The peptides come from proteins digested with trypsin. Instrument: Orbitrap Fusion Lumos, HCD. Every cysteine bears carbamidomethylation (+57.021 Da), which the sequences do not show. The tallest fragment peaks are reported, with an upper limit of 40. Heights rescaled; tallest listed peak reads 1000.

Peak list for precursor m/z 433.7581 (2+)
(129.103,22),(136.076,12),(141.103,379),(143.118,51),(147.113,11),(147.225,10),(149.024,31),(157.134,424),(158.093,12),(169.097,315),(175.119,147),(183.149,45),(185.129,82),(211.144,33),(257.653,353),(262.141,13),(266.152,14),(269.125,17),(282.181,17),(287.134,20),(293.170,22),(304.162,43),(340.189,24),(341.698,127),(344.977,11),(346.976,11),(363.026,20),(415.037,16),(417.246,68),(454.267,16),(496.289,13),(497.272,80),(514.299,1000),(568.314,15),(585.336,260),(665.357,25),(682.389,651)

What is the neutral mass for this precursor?
Using (m/z − 1.00728) × 2, the mass is 865.502 Da.

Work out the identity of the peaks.
175.12 -> y1 +R, 304.16 -> y2 +E, 417.25 -> y3 +I, 514.30 -> y4 +P, 257.65 -> y4++, 585.34 -> y5 +A, 293.17 -> y5++, 682.39 -> y6 +P, 341.70 -> y6++, 185.13 -> b2 +AL, 282.18 -> b3 +P, 158.09 -> y1-NH3, 287.13 -> y2-NH3, 496.29 -> y4-H2O, 497.27 -> y4-NH3, 568.31 -> y5-NH3, 665.36 -> y6-NH3, 157.13 -> a2, 141.10 -> PA-CO internal, 169.10 -> PA internal, 183.15 -> LP-CO internal, 211.14 -> LP internal, 266.15 -> PAP internal, 340.19 -> PIE internal

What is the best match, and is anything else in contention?
ALPAPIER (confident, 99%)